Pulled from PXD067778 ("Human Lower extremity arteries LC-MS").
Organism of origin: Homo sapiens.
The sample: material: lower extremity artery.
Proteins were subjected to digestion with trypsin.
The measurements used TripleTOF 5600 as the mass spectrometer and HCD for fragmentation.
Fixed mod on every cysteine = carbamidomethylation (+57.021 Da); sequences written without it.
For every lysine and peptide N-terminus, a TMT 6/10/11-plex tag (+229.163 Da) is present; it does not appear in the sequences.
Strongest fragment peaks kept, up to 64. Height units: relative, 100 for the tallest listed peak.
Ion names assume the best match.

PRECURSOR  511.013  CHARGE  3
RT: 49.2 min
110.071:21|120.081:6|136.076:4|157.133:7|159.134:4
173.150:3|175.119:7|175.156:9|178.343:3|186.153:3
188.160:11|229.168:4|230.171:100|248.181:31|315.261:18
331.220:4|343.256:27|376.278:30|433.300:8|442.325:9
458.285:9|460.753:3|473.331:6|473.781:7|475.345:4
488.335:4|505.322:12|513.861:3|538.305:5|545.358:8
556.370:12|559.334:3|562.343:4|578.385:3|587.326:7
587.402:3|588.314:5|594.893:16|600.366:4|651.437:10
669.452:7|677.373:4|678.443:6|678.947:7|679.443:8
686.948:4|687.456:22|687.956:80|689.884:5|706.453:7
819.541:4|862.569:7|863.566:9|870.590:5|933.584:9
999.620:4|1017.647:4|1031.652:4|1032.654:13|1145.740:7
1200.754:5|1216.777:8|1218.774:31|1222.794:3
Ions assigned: 376.278 y1; 505.322 y2; 488.335 y4^2; 545.358 y5^2; 594.893 y6^2; 343.256 b1; 442.325 b2; 556.370 b3; 669.452 b4; 513.861 b5^2; 578.385 b6^2; 651.437 b4-18; 315.261 a1; 230.171 cleaved tag
Likeliest peptide: IVNLKEK [99%]
Modified residues: only the fixed ones
Calculated monoisotopic mass: 1530.0113 Da
Intensity explained: 37%
Backbone bonds with an ion: 6 of 6
Protein: Fibrinogen gamma chain (FGG, P02679)
Protein positions: 147-153
Observed mass: 1530.017 Da
Residues the ladder does not order: none